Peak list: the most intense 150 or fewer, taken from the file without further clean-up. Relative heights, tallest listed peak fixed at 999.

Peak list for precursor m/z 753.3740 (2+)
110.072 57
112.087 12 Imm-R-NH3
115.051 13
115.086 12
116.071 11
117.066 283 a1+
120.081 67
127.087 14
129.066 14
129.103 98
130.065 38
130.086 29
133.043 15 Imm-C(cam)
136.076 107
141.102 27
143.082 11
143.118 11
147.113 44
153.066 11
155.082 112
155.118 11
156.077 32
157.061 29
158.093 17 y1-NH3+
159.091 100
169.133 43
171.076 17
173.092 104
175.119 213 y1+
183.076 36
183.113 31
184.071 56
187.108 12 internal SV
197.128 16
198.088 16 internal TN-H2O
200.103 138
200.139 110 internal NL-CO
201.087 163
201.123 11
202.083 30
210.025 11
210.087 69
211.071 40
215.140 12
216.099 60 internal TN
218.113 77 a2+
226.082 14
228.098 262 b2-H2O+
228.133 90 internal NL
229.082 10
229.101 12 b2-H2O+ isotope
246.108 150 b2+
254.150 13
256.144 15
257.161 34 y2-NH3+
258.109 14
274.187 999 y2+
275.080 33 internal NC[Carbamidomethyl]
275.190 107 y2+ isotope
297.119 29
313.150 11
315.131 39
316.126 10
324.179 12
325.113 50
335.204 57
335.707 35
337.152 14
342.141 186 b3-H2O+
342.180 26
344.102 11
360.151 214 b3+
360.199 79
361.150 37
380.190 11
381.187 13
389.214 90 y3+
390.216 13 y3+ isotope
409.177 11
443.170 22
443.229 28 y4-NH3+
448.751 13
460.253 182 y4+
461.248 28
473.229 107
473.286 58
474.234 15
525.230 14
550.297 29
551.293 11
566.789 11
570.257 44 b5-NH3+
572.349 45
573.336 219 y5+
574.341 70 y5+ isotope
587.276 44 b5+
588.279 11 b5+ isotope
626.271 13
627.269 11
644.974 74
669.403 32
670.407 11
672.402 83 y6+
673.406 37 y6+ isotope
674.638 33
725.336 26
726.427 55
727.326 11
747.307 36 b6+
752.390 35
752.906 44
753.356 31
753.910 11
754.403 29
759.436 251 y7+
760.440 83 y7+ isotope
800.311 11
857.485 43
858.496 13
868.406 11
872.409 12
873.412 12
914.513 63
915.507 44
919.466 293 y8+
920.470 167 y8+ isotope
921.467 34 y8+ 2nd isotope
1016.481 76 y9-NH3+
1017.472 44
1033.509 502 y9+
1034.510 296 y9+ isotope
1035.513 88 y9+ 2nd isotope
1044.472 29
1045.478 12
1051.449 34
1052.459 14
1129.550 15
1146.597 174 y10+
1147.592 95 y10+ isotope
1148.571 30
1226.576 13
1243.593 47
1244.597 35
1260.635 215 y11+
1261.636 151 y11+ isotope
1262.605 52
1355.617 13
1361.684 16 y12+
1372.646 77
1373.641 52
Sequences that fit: {"[Carbamidomethyl]-STNLNC[Carbamidomethyl]SVIADVR": "85%"}
Mods: carbamidomethylation on the N-terminus and carbamidomethylation on C6
Chemical formula: C60H104N20O23S
Intensity explained: 63%
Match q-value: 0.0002
Protein match: Large ribosomal subunit protein mL53 (MRPL53, Q96EL3)
Location: 44-56
Precursor neutral mass: 1504.733 Da

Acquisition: Sample species: Homo sapiens. Experimental condition: strain: HEK293T; material: cells; treatment: paclitaxel (mitotic arrest); time: mitosis; medium: DMEM with 10% fetal bovine serum; extract: anti-FLAG immunoprecipitation, in-gel digest. Proteins were subjected to digestion with trypsin. Measured on Q Exactive HF (HCD).